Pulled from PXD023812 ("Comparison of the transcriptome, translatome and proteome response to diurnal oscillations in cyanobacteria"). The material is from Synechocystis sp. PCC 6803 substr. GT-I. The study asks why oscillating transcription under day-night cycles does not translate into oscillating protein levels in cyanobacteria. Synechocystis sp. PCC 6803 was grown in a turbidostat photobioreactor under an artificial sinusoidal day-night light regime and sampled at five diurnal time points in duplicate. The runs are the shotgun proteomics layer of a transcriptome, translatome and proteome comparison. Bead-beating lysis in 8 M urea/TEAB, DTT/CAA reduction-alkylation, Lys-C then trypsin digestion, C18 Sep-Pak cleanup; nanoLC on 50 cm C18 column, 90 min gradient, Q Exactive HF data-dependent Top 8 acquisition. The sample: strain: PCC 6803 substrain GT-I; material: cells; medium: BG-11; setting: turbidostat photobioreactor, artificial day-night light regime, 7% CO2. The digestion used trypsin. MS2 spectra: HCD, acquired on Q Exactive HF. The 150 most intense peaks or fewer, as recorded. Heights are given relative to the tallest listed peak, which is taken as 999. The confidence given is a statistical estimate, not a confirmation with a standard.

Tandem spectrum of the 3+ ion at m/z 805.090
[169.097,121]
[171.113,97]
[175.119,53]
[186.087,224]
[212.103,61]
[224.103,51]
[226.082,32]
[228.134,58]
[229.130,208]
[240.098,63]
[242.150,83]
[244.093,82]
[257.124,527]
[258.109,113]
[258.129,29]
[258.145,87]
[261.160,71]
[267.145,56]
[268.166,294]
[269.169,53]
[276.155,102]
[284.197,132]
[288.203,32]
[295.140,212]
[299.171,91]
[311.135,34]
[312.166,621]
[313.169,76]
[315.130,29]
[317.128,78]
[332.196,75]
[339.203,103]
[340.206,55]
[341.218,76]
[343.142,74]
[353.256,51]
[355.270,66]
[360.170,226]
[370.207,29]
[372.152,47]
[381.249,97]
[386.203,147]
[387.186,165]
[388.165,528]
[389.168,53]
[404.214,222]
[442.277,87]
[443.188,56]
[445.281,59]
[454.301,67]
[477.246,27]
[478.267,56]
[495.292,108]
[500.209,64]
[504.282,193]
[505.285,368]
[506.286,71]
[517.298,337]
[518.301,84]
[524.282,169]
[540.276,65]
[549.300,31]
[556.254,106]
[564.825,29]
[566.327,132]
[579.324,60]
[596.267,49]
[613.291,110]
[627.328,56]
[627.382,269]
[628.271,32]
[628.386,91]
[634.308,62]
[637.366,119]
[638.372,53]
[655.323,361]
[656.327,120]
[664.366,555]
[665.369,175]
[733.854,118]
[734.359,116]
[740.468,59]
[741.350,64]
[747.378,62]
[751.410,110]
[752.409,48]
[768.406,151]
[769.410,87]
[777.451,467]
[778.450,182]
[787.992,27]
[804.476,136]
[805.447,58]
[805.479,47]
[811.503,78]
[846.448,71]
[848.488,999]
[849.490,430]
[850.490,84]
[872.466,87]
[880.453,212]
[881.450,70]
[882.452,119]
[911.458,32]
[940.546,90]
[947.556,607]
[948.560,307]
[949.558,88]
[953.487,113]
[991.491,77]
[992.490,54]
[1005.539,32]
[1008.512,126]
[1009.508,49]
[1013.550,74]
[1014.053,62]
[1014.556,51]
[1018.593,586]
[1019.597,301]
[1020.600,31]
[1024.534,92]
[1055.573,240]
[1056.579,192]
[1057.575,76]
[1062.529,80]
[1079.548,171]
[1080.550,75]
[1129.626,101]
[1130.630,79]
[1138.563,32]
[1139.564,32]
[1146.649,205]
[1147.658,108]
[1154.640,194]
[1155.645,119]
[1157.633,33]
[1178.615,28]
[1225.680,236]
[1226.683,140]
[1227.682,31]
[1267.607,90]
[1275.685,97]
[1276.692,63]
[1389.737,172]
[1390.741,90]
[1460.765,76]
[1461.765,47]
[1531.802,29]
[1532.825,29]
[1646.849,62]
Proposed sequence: AGGAMPAVLNAANEQAVALFLQEK
Certainty: very high
PTMs: none
Theoretical neutral mass: 2412.2471 Da
Bonds covered: 19 of 23
Organism: Synechocystis sp.
Order taken from the database: A1-G3, P6-A7, E23-K24
Peak annotations:
ion	m/z
y2	276.155
y3	404.214
y4	517.298
y5	664.366
y6	777.451
y7	848.488
y8	947.556
y9	1018.593
y10	1146.649
y11	1275.685
y12	1389.737
y13	1460.765
y14	1531.802
y19^2+	1013.550
b3	186.087
b4	257.124
b5	388.165
b7	556.254
b8	655.323
b9	768.406
b10	882.452
b11	953.487
b13	1138.563
b14	1267.607
y2-18	258.145
y3-18	386.203
y3-17	387.186
y10-17	1129.626
y10-18^2+	564.825
a4	229.130
a5	360.170
a8	627.328
internal PA	169.097
internal NE-18	226.082
internal LN	228.134
internal EQ-18	240.098
internal LQ	242.150
internal NE	244.093
internal EQ	258.109
internal LF	261.160
internal PAV	268.166
internal LNA	299.171
internal ANE	315.130
internal GGAM	317.128
internal ALF	332.196
internal LNAA	370.207
internal NEQ	372.152
internal PAVL	381.249
internal ANEQ	443.188
internal ALFL	445.281
internal PAVLN	495.292
internal PAVLNA	566.327
b4 isotope	258.129
internal PAV isotope	269.169
b5 isotope	389.168
y4 isotope	518.301
b8 isotope	656.327
y5 isotope	665.369
b9 isotope	769.410
y6 isotope	778.450
y7 isotope	849.490
y7 2nd isotope	850.490
y8 isotope	948.560
y8 2nd isotope	949.558
y19^2+ isotope	1014.053
y19^2+ 2nd isotope	1014.556
y9 isotope	1019.597
y9 2nd isotope	1020.600
y10-17 isotope	1130.630
b13 isotope	1139.564
y10 isotope	1147.658
y11 isotope	1276.692
y12 isotope	1390.741
y13 isotope	1461.765
Probable second peptide in the scan: LGIVAVDEAIPLELR [z=2] - b2 171.113, y1 175.119, b3 284.197, y2 288.203, b5 454.301, y5 627.382, y6 740.468, y7 811.503, y8 940.546, y9 1055.573, y10 1154.640, y11 1225.680